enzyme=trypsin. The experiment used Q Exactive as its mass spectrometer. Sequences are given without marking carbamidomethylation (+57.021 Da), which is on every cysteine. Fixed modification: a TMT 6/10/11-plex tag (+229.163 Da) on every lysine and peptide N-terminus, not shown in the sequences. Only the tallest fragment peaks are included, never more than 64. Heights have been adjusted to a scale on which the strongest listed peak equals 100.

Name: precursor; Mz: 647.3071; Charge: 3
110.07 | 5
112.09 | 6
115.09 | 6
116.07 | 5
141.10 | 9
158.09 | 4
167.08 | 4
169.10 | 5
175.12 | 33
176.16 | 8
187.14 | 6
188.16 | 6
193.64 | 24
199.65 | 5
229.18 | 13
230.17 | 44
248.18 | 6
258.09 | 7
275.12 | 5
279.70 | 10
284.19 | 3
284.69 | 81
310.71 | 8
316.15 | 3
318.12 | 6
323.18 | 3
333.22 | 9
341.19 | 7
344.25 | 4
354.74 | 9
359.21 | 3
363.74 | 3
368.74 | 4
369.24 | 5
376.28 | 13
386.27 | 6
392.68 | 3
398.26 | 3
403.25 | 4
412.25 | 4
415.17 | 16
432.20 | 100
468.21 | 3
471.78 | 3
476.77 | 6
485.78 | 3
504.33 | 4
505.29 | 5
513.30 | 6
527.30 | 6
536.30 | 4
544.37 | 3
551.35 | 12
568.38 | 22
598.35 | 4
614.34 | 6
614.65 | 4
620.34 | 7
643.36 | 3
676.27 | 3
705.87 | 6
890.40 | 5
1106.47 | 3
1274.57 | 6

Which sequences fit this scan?
RVT(+79.97)PASETLEDPCR (0.99)

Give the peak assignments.
| m/z | ion |
|---|---|
| 112.09 | immonium R-NH3 |
| 141.10 | int. PA-CO |
| 158.09 | y1-NH3 |
| 169.10 | int. PA |
| 175.12 | y1 |
| 193.64 | b1++ |
| 230.17 | whole tag |
| 258.09 | int. PC |
| 284.69 | b3-H3PO4++ |
| 318.12 | y2-NH3 |
| 333.22 | b4-H3PO4++ |
| 368.74 | b5-H3PO4++ |
| 386.27 | b1 |
| 412.25 | b6-H3PO4++ |
| 415.17 | y3-NH3 |
| 432.20 | y3 |
| 476.77 | b7-H3PO4++ |
| 527.30 | b8-H3PO4++ |
| 568.38 | b3-H3PO4 |
| 614.65 | p-H3PO4+++ |
| 676.27 | y5 |
| 705.87 | b11-H3PO4++ |
| 890.40 | y7 |
| 1106.47 | y9 |
| 1274.57 | y11 |

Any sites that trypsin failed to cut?
Cleavage did not occur after R1; the total is 1.

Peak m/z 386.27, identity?
The identity of the m/z 386.27 peak is b1: the first residue (R), charge 1+.

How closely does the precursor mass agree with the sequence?
Computed m/z 647.3097, giving -4.0 ppm error.